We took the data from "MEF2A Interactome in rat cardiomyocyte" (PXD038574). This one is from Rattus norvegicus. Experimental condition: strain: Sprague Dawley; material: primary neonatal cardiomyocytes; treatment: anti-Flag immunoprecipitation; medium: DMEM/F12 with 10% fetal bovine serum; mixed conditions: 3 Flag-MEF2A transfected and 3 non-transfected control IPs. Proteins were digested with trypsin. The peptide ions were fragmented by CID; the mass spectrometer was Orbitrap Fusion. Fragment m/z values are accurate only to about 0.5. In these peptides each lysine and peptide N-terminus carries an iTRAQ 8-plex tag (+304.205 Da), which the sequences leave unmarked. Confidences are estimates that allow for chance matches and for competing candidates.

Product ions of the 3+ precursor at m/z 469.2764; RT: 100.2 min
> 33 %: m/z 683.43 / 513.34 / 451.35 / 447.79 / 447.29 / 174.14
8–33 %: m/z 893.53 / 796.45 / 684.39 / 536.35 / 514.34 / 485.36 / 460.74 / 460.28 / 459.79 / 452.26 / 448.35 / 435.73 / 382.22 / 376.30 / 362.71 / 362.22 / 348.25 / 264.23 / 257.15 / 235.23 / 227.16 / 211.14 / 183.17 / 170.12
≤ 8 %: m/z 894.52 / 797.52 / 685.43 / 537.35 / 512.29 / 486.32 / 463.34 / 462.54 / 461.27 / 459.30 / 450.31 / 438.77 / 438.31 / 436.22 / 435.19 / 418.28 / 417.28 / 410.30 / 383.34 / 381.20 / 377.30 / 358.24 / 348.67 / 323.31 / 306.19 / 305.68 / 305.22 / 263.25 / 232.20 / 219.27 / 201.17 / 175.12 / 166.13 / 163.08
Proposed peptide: AHPLFTFLR
Match confidence: 99%
Other candidates: nothing close
PTMs: only the fixed ones | Elemental formula: C61[13C]7H104N17[15N]O14 | Error: -7.9 ppm | Explained intensity: 47% | Backbone bonds with an ion: 5 of 8 | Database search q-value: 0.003 | Protein: Glutathione peroxidase 1 (Gpx1, P04041) | Stretches of unproven order: T6-R9
Annotated peaks: 257.15 (b2++), 305.68 (b3++), 348.25 (a1), 362.22 (b4++), 376.30 (b1), 377.30 (b1 M+1), 417.28 (y3-H2O), 435.73 (b5++), 447.29 (y7++), 485.36 (a2), 513.34 (b2), 514.34 (b2 M+1), 536.35 (y4), 683.43 (y5), 684.39 (y5 M+1), 796.45 (y6), 797.52 (y6 M+1), 893.53 (y7), 894.52 (y7 M+1)